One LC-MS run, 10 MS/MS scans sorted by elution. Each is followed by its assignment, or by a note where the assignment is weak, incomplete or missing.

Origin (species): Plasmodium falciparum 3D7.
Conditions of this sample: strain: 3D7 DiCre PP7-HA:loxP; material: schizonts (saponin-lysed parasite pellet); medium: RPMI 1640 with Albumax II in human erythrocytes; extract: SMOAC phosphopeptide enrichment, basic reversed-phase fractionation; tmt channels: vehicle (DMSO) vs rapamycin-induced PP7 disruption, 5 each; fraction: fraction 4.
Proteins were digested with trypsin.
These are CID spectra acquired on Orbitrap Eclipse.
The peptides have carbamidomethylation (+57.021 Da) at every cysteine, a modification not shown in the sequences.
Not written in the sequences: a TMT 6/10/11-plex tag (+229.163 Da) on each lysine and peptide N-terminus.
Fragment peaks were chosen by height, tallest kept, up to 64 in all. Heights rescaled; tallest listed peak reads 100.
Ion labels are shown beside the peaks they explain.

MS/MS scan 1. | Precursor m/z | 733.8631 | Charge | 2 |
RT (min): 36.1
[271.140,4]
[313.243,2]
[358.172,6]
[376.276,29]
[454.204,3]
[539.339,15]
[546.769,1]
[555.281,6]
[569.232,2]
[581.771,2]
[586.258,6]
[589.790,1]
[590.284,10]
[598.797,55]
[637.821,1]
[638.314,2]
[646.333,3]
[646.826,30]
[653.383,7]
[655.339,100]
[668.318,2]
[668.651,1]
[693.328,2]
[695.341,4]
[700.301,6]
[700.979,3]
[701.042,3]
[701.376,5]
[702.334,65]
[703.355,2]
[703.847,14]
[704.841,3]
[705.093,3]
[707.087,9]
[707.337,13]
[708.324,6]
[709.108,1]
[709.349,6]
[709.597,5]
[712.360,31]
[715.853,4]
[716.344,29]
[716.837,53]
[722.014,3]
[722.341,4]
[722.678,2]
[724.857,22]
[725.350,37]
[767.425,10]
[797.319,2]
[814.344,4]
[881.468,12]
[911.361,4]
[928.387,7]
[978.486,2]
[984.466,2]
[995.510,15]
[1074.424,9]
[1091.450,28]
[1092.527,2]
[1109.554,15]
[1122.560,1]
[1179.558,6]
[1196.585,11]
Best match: not identified

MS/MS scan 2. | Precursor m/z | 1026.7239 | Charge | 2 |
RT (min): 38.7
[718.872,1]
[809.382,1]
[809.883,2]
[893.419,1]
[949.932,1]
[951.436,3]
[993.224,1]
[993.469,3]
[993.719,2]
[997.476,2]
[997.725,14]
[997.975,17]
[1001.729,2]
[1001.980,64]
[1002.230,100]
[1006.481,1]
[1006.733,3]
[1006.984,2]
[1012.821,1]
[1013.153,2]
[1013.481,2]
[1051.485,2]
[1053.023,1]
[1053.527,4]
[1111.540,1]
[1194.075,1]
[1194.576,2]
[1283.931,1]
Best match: no peptide assigned

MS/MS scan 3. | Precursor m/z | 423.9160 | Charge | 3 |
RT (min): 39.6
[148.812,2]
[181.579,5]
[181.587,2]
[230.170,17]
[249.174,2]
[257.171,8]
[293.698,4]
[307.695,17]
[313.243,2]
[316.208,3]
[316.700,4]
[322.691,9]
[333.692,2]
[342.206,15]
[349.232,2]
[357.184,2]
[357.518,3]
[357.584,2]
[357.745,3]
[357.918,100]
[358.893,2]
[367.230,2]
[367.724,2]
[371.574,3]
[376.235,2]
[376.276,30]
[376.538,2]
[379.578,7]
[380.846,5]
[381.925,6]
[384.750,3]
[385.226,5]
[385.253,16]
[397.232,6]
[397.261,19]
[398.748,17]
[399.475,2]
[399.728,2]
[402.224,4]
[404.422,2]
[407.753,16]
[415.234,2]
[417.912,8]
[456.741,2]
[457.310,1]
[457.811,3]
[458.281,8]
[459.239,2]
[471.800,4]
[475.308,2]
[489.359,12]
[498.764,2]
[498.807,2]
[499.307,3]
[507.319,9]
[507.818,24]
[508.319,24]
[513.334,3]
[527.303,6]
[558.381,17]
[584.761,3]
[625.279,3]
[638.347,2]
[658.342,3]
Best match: unknown

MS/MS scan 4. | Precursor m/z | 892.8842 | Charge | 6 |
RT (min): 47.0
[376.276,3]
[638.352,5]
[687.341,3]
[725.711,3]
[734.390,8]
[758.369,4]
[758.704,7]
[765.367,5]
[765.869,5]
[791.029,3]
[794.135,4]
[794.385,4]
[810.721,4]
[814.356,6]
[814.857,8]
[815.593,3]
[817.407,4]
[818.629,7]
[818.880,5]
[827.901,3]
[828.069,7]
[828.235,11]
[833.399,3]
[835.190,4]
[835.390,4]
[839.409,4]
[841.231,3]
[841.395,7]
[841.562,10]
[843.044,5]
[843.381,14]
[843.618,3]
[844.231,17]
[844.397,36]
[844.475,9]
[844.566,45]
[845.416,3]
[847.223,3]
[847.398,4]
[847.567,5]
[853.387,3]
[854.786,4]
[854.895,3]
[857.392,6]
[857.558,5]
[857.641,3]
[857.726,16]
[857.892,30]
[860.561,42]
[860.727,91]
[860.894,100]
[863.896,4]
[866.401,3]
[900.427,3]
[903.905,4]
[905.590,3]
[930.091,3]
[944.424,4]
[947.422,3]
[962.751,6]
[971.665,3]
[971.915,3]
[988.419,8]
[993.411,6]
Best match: no reliable match

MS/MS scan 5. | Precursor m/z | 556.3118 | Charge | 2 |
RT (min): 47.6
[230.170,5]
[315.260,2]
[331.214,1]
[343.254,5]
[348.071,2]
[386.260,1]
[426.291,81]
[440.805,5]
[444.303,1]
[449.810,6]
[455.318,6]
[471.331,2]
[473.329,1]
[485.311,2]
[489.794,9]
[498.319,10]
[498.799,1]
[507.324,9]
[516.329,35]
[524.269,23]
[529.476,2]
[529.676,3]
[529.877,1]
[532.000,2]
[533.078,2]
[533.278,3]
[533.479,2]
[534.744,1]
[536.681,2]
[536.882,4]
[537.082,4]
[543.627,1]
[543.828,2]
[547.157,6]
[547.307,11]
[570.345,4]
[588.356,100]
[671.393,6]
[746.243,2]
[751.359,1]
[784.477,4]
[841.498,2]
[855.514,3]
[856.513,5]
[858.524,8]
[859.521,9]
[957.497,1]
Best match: unidentified

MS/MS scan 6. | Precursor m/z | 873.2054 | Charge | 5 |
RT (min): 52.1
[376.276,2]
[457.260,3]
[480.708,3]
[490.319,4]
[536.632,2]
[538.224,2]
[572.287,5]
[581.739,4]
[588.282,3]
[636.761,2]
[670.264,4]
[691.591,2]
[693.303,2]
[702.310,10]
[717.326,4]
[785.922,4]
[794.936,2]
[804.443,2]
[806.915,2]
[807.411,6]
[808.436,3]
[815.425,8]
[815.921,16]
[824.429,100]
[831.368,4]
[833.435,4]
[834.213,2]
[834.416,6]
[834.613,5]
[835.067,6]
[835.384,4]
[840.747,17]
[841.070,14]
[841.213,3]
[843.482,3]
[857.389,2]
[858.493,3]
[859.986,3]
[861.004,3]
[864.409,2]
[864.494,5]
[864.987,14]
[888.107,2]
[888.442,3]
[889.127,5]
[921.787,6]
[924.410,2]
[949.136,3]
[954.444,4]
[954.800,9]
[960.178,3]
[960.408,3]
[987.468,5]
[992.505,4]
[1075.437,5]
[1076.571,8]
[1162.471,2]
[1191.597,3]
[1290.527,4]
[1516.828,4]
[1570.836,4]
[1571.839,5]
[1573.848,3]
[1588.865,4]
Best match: none found

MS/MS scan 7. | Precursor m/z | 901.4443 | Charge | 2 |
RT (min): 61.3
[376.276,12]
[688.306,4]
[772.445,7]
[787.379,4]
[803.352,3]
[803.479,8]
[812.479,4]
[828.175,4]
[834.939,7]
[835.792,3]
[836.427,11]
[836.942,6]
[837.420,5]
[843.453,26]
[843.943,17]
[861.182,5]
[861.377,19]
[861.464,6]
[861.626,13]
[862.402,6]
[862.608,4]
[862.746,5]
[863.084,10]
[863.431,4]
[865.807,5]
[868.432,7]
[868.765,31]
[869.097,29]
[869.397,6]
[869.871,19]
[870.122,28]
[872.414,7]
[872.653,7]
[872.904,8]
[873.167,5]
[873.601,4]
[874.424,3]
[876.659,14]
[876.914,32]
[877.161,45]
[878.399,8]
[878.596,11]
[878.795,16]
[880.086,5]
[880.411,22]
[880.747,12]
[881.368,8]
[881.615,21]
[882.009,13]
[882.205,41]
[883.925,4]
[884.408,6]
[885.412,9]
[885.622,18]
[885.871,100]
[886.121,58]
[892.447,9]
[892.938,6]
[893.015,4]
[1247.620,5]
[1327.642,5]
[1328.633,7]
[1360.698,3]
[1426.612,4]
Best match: no confident match

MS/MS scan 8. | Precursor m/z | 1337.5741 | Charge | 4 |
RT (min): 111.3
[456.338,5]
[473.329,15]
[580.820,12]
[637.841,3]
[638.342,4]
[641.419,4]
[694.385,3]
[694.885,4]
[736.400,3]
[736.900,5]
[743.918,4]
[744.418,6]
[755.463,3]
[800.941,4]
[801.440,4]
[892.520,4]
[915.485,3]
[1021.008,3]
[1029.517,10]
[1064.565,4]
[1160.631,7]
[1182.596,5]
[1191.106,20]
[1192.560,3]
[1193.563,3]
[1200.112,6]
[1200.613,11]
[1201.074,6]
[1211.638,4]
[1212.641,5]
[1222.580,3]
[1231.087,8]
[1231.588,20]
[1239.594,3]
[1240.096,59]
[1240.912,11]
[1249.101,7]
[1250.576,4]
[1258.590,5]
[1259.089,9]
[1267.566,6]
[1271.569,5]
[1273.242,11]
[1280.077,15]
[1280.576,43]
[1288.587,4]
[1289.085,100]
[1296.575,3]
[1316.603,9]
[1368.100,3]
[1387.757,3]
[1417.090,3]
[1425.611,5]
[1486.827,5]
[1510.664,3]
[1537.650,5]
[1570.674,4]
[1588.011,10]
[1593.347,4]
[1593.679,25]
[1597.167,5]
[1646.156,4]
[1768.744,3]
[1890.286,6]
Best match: unassigned

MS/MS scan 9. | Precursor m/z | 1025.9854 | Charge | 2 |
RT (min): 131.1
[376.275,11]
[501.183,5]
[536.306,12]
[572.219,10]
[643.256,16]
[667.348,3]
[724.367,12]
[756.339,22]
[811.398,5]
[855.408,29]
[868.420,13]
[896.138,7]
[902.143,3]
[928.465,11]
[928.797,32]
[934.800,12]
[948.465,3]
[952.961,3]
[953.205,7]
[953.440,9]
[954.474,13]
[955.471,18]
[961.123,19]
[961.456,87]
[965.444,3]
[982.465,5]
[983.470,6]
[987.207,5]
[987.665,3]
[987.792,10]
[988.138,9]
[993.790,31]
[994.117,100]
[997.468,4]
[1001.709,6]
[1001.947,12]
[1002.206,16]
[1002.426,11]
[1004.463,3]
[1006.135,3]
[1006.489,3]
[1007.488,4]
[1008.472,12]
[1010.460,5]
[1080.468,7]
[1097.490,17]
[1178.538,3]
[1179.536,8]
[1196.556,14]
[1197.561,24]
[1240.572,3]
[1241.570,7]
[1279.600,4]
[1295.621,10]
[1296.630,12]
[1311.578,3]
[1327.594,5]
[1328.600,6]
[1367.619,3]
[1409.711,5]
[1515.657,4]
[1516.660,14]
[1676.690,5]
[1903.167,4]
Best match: none found

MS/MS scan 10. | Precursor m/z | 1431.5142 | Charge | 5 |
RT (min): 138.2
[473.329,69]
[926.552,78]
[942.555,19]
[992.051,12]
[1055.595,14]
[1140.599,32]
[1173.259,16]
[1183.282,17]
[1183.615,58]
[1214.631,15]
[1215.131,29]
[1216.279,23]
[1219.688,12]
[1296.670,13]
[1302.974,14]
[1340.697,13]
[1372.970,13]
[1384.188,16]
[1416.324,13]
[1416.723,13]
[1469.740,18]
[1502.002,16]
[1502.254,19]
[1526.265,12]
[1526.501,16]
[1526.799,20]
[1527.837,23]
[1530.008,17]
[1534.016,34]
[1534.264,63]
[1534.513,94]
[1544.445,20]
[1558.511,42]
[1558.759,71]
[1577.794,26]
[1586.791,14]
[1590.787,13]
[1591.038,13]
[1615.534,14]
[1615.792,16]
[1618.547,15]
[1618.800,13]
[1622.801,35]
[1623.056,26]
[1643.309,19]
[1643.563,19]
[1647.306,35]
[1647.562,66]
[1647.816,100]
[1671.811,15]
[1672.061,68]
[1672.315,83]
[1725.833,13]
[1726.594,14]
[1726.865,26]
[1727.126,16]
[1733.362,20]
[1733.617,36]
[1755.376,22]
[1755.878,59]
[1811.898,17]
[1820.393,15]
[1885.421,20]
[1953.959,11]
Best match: no peptide assigned